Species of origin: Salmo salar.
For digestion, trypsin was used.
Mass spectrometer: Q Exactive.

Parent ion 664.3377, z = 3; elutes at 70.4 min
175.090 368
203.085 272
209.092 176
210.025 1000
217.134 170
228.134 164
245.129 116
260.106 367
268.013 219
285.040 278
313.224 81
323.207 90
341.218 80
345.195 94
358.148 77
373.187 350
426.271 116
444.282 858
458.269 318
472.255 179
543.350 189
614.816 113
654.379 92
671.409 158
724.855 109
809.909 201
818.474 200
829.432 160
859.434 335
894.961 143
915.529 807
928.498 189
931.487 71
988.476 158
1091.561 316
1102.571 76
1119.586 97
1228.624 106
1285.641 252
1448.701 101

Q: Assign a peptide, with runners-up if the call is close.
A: MAGLGLYGHYVRPHVGTY, 0.99

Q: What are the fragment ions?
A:
m/z 175.090: a2
m/z 203.085: b2
m/z 228.134: int(GLG)
m/z 260.106: b3
m/z 341.218: int(GLGL)
m/z 345.195: a4
m/z 358.148: int(YGH)
m/z 373.187: b4
m/z 614.816: y10^2
m/z 724.855: y12^2
m/z 809.909: y14^2
m/z 829.432: y7
m/z 894.961: y16^2
m/z 928.498: y8
m/z 1091.561: y9
m/z 1228.624: y10
m/z 1285.641: y11
m/z 1448.701: y12

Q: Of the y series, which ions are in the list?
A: y7, y8, y9, y10, y11, y12, y14 and y16.